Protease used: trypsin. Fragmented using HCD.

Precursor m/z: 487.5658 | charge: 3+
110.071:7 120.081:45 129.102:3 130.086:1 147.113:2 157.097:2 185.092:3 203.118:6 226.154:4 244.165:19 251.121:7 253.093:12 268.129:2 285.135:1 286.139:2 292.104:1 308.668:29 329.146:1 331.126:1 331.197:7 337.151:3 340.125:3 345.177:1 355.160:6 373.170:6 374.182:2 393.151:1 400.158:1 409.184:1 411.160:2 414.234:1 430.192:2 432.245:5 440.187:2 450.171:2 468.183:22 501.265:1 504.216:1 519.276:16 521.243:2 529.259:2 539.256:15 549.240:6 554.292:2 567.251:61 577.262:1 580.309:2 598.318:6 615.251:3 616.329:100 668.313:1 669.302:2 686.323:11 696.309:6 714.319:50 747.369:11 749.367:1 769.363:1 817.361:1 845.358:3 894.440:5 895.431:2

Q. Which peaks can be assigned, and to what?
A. 147.11 y1 +K; 244.17 y2 +P; 331.20 y3 +S; 432.25 y4 +T; 519.28 y5 +S; 616.33 y6 +P; 308.67 y6^2; 747.37 y7 +M; 894.44 y8 +F; 253.09 b2 +HD; 340.13 b3 +S; 411.16 b4 +A; 468.18 b5 +G; 567.25 b6 +V; 714.32 b7 +F; 845.36 b8 +M; 129.10 y1-H2O; 130.09 y1-NH3; 226.15 y2-H2O; 157.10 y3-H2O^2; 414.23 y4-H2O; 501.27 y5-H2O; 598.32 y6-H2O; 393.15 b4-H2O; 450.17 b5-H2O; 549.24 b6-H2O; 696.31 b7-H2O; 440.19 a5; 539.26 a6; 686.32 a7; 817.36 a8; 185.09 PS internal; 268.13 PST-H2O internal; 286.14 PST internal; 331.13 DSAG internal; 373.17 PSTS internal; 110.07 H immonium; 120.08 F immonium

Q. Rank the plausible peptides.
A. HDSAGVFMPSTSPK - almost certain, 99%

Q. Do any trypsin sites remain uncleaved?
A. Missed sites: 0.

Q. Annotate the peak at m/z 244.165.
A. The signal at m/z 244.165 corresponds to y2, namely the last 2 residues (PK), charge 1+.

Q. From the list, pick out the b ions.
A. b2, b3, b4, b5, b6, b7 and b8.